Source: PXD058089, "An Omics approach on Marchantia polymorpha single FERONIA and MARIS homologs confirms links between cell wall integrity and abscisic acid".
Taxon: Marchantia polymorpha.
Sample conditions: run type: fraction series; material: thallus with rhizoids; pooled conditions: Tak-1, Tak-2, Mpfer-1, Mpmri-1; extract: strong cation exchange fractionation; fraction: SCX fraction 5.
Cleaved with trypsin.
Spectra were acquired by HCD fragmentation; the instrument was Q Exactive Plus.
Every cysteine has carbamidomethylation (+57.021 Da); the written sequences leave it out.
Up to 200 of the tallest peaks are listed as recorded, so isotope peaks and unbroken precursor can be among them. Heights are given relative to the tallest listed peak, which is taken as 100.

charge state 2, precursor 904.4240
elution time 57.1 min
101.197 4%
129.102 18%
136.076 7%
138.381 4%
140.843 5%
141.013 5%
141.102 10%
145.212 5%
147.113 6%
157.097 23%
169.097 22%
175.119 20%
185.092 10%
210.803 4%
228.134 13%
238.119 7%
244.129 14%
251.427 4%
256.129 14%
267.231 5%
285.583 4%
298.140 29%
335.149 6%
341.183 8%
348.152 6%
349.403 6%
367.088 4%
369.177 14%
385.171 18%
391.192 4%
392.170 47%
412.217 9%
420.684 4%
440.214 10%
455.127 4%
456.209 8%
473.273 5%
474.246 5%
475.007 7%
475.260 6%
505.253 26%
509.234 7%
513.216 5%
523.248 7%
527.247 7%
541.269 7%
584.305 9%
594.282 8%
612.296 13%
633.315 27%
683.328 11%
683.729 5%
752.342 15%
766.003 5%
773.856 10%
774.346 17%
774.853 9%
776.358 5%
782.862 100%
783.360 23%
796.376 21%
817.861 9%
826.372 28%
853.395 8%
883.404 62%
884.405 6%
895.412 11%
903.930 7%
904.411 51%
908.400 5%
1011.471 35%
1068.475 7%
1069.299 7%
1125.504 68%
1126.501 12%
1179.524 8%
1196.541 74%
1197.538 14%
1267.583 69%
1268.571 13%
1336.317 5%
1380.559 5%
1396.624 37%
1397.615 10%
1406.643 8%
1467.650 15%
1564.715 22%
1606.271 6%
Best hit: GVSPAEAANQSYQLGCR (almost certain, 99%)
Monoisotopic mass: 1806.8319 Da | Explained intensity: 79% | Bonds covered: 15 of 16 | Neutral mass: 1806.833 Da
Fragment assignments: a(2)+ 129.102 | imm. Y 136.076 | PA-CO internal 141.102 | b(2)+ 157.097 | PA internal 169.097 | y(1)+ 175.119 | SP internal 185.092 | SPA-H2O internal 238.119 | b(3)+ 244.129 | SPA internal 256.129 | PAE internal 298.140 | y(2)+ 335.149 | b(4)+ 341.183 | PAEA internal 369.177 | SPAE internal 385.171 | y(3)+ 392.170 | b(5)+ 412.217 | PAEAA internal 440.214 | y(4)+ 505.253 | b(6)-H2O+ 523.248 | b(6)+ 541.269 | a(7)+ 584.305 | b(7)-H2O+ 594.282 | b(7)+ 612.296 | y(5)+ 633.315 | b(8)+ 683.328 | y(14)-H2O++ 773.856 | y(14)-NH3++ 774.346 | y(14)-NH3++ iso1 774.853 | y(14)++ 782.862 | y(14)++ iso1 783.360 | y(6)+ 796.376 | y(15)-NH3++ 817.861 | y(15)++ 826.372 | y(7)+ 883.404 | y(7)+ iso1 884.405 | p-H2O++ 895.412 | b(10)-NH3+ 908.400 | y(8)+ 1011.471 | y(9)+ 1125.504 | y(9)+ iso1 1126.501 | y(10)-NH3+ 1179.524 | y(10)+ 1196.541 | y(10)+ iso1 1197.538 | y(11)+ 1267.583 | y(12)+ 1396.624 | y(12)+ iso1 1397.615 | y(13)+ 1467.650 | y(14)+ 1564.715